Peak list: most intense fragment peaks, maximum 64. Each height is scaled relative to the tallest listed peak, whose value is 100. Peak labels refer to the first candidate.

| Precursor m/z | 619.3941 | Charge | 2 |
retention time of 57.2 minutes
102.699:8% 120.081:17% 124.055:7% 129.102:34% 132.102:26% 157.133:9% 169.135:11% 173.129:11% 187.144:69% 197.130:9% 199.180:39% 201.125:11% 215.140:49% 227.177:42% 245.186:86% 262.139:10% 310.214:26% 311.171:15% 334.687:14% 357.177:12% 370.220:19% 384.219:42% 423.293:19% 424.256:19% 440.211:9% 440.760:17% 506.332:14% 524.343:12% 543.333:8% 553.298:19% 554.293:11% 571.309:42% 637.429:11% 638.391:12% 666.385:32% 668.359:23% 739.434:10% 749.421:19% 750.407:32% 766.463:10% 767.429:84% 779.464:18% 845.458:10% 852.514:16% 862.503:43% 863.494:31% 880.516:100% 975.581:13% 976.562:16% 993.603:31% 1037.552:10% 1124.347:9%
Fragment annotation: 132.10 is y(1), 187.14 is a(2), 197.13 is b(2)-H2O, 215.14 is b(2), 227.18 is y(2)-H2O, 245.19 is y(2), 310.21 is b(3)-H2O, 311.17 is internal NPV, 357.18 is internal LEN, 424.26 is internal NPVL, 440.21 is internal ENPV, 553.30 is b(5)-H2O, 571.31 is b(5), 668.36 is b(6), 739.43 is a(7), 749.42 is b(7)-H2O, 750.41 is b(7)-NH3, 767.43 is b(7), 862.50 is b(8)-H2O, 863.49 is b(8)-NH3, 880.52 is b(8), 975.58 is b(9)-H2O, 993.60 is b(9)
Suggested sequence: TLLENPVLLLL, 99%
PTMs: none | Elemental formula: C59H104N12O16 | Monoisotopic mass: 1236.7693 Da | Precursor error: +3.5 ppm | Cleavages seen: 7 of 10 | Protein match: Biotin/lipoyl attachment domain-containing protein (Amuc_0947, B2UQP4) | Protein positions: 336-346 | Protein's organism: Akkermansia muciniphila

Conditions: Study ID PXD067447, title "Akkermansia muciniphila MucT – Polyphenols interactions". The analysed material came from Akkermansia muciniphila ATCC BAA-835. Sample conditions: strain: MucT (ATCC BAA-835); material: cells; medium: basal medium; treatment: vehicle control; time: 21 h. Proteolysis: trypsin. Data were collected with HCD fragmentation on Orbitrap Exploris 480.